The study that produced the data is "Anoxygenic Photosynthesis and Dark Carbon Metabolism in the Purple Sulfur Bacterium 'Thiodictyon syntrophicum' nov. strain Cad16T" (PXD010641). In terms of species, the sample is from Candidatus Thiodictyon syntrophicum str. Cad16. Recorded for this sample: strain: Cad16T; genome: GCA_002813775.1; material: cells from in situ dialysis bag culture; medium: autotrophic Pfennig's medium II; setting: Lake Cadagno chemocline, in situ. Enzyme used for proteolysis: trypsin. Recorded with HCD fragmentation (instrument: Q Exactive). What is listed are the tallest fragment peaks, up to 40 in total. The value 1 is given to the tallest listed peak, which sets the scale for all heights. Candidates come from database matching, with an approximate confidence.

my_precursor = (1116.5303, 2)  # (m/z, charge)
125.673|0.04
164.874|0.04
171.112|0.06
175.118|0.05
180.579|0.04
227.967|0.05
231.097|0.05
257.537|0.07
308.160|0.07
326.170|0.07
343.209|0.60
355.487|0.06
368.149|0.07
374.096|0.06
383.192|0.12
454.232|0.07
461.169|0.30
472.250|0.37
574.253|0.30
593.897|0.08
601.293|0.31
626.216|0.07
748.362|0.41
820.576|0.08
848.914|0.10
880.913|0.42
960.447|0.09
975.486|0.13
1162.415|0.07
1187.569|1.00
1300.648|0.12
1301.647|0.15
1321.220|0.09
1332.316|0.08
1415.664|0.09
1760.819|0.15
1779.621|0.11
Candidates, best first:
1. ETIGAPTM(ox)DLPDNLFEEPAR [99%]
Mods: oxidation on M8
Formula: C96H150N24O35S
Theoretical neutral mass: 2231.0416 Da
Precursor mass error: +2.0 ppm
Matched intensity: 81%
Bonds covered: 11 of 19
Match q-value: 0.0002
Source protein: Trigger factor (tig, A0A2K8UC42)
Observed mass: 2231.046 Da
Ion assignments: 175.12 (y1) | 343.21 (y3) | 472.25 (y4) | 601.29 (y5) | 748.36 (y6) | 975.49 (y8) | 1187.57 (y10) | 1300.65 (y11) | 1415.66 (y12) | 880.91 (y15++) | 231.10 (b2) | 1760.82 (b16) | 848.91 (y15-CH4SO++) | 326.17 (b3-H2O) | 383.19 (b4-H2O) | 454.23 (b5-H2O) | 171.11 (internal IG) | 461.17 (internal PTM(ox)D) | 574.25 (internal PTM(ox)DL) | 1301.65 (y11 isotope)